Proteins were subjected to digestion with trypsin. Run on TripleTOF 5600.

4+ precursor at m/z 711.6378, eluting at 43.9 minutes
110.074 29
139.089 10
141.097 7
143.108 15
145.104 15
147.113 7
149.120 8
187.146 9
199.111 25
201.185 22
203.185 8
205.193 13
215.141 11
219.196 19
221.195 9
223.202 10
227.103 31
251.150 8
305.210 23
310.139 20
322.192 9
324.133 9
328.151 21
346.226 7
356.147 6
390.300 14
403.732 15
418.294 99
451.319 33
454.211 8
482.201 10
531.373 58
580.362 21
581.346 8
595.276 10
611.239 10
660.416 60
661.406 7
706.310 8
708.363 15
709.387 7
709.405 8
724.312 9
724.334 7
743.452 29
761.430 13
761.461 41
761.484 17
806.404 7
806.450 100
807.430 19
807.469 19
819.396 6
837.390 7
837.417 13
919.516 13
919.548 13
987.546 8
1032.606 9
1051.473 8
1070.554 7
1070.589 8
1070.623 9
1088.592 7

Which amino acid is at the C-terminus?
It is lysine (K).

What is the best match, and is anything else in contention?
* (itraq8)-ILETPETLESADAHLIPEEK(itraq8) | confident, 99%

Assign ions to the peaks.
451.319 y1
580.362 y2
709.405 y3
806.450 y4
403.732 y4²⁺
919.548 y5
1032.606 y6
418.294 b1
531.373 b2
660.416 b3
761.461 b4
987.546 b6
1088.592 b7
743.452 b4-H2O
1070.589 b7-H2O
390.300 a1
227.103 internal PE
251.150 internal HL
310.139 internal ETP-H2O
328.151 internal ETP
110.074 H immonium
305.210 whole tag

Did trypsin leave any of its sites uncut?
No, none.

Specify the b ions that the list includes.
b1, b2, b3, b4, b6 and b7.

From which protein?
A kinase-anchoring proteins AKAP-5 and AKAP-12 calmodulin (CaM)-binding domain-containing protein (AKAP12, A0ABI7Y1Y1), residues 1334 to 1353.